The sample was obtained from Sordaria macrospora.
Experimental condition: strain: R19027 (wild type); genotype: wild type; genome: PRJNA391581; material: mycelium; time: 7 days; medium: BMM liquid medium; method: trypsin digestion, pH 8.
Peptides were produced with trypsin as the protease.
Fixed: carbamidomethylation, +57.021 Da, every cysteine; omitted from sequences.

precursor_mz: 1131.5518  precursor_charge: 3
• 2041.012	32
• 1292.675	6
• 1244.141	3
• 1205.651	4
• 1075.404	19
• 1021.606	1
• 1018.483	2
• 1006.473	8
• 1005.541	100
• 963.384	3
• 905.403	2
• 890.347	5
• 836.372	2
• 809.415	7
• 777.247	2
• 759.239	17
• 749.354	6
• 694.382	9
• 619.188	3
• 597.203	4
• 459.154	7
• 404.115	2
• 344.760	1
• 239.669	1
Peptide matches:
1) CISDCSAINAFLPGHESQLSSIPVDVSFVSR, low, 60%
2) another sequence or form, low, 40%
Neutral mass: 3391.634 Da
Matched peaks: {"y6+": 694.382, "y7+": 809.415, "y9+": 1005.541, "b10-NH3+": 1075.404, "y11+": 1205.651, "y12+": 1292.675, "y19+": 2041.012}